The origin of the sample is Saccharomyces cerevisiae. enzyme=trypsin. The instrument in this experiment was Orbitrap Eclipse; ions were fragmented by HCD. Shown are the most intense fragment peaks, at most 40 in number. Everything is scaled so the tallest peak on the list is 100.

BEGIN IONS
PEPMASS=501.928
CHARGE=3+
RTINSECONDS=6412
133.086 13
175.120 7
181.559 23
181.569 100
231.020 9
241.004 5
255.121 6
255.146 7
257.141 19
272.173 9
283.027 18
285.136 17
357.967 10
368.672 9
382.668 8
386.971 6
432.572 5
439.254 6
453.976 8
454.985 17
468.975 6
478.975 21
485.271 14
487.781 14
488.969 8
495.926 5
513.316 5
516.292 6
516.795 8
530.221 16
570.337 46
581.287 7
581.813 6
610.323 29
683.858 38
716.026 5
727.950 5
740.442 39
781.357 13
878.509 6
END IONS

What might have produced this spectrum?
HFGMGPHK(+42.01)GK(+42.01)APR [strong, 90%]

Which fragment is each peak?
175.120 -> y1+ +R, 272.173 -> y2+ +P, 513.316 -> y4+ +K(+42.01)A, 570.337 -> y5+ +G, 740.442 -> y6+ +K(+42.01), 439.254 -> y7++ +H, 487.781 -> y8++ +P, 516.292 -> y9++ +G, 581.813 -> y10++ +M, 610.323 -> y11++ +G, 683.858 -> y12++ +F, 285.136 -> b2+ +HF, 530.221 -> b5+ +GMG, 382.668 -> b7++ +PH, 581.287 -> b10++ +K(+42.01)GK(+42.01), 255.146 -> y2-NH3+, 257.141 -> a2+, 495.926 -> precursor-H2O+++

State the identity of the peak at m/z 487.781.
Peak at m/z 487.781, assigned y8++: the last 8 residues (PHKGKAPR), charge 2+.

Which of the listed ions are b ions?
b2, b5, b7 and b10.

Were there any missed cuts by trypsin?
Zero missed sites.